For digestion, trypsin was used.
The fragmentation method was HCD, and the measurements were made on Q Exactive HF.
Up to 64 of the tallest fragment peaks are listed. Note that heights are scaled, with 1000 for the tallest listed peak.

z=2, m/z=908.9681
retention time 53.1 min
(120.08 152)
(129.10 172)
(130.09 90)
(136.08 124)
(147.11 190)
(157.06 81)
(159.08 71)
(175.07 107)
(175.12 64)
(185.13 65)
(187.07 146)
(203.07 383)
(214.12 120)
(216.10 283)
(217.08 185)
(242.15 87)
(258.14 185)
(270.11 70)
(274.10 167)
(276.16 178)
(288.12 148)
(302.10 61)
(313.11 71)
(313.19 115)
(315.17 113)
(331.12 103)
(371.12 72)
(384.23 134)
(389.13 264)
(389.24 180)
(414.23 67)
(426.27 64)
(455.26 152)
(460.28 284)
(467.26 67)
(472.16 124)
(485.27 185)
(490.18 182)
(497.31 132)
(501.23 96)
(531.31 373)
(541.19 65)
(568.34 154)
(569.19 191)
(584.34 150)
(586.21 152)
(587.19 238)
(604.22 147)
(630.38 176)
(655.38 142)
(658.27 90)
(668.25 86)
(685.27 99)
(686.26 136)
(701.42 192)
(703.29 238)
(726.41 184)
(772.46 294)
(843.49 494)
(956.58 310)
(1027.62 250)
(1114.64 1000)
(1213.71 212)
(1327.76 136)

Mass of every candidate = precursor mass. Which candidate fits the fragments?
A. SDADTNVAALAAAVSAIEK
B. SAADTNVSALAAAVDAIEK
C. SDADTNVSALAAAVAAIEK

C
b and y ions matched to peaks: 13 for A, 5 for B and 20 for C.

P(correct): 0.99
Marked peaks: y1-H2O 129.10; y1-NH3 130.09; y1 147.11; internal-SA 159.08; a2 175.07; internal-AL 185.13; internal-DA 187.07; b2 203.07; internal-NV 214.12; internal-TN 216.10; internal-DT 217.08; internal-AAV 242.15; y2-H2O 258.14; internal-ADT-H2O 270.11; b3 274.10; y2 276.16; internal-ADT 288.12; internal-DAD 302.10; internal-DTN-H2O 313.11; internal-AAAV 313.19; internal-TNV 315.17; internal-DTN 331.12; b4-H2O 371.12; b4 389.13; y3 389.24; y4 460.28; b5-H2O 472.16; b5 490.18; y5 531.31; b6-H2O 586.21; b6-NH3 587.19; b6 604.22; y6 630.38; y14-H2O++ 655.38; b7-H2O 685.27; b7-NH3 686.26; y7 701.42; b7 703.29; y8 772.46; y9 843.49; y10 956.58; y11 1027.62; y12 1114.64; y13 1213.71; y14 1327.76